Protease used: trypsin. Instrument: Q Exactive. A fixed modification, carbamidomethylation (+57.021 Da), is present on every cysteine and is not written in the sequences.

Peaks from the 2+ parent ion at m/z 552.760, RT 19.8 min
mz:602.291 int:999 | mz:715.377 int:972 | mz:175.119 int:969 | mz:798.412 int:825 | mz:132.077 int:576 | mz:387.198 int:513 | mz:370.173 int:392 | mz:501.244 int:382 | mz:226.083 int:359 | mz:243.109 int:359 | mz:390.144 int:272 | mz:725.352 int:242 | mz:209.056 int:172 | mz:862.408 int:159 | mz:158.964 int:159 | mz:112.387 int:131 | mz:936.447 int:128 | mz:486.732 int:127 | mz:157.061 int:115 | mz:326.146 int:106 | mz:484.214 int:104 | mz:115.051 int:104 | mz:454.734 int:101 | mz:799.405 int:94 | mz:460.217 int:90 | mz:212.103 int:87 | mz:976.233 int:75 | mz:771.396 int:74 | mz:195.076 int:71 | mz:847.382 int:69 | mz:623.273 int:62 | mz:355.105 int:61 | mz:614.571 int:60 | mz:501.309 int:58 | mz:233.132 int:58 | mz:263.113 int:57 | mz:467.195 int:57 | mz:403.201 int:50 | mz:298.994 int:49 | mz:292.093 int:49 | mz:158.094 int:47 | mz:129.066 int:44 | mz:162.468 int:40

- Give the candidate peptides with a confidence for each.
  NQM[Oxidation]ITNPDR
Estimated probability: 99%

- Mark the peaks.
  158.094 = y1-NH3, 175.119 = y1, 212.103 = int NP, 226.083 = b2-NH3, 243.109 = b2, 326.146 = b3-CH4SO, 370.173 = y3-NH3, 387.198 = y3, 390.144 = b3, 484.214 = y4-NH3, 486.732 = y8-H2O++, 501.244 = y4, 602.291 = y5, 715.377 = y6, 798.412 = y7-CH4SO, 862.408 = y7

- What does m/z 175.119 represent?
  The identity of the m/z 175.119 peak is y1: the last residue (R), charge 1+.

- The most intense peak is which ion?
  The ion observed at m/z 602.291 is y5. It represents the last 5 residues (TNPDR), charge 1+.

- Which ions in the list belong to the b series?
  b2 and b3.